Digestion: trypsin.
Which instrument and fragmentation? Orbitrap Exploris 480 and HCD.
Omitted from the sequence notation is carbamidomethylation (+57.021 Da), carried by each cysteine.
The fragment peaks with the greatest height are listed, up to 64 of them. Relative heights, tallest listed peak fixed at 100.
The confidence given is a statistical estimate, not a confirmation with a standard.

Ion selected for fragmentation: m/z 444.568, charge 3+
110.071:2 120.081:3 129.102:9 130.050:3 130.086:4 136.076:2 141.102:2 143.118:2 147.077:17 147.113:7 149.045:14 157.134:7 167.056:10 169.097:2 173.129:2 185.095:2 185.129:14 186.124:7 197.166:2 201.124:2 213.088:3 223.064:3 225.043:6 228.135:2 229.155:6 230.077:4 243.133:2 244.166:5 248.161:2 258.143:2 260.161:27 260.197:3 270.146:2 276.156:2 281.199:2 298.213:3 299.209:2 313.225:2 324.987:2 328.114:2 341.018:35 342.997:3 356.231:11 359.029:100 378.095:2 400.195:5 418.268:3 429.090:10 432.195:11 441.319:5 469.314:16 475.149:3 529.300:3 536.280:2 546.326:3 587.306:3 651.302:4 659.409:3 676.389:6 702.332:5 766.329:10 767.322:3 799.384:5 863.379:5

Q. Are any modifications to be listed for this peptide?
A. The answer is yes: oxidation on M9.

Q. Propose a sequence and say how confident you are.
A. KAVGLPDDM(+15.99)IEK
Confidence in the match: almost certain

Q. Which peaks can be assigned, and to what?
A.
129.102	y1-H2O
130.086	y1-NH3
141.102	b3-H2O^2
147.113	y1
258.143	y2-H2O
276.156	y2
281.199	b3-H2O
299.209	b3
356.231	b4
400.195	y7-CH4SO^2
432.195	y7^2
441.319	a5
469.314	b5
536.280	y4
587.306	y5-CH4SO
651.302	y5
702.332	y6-CH4SO
766.329	y6
799.384	y7-CH4SO
863.379	y7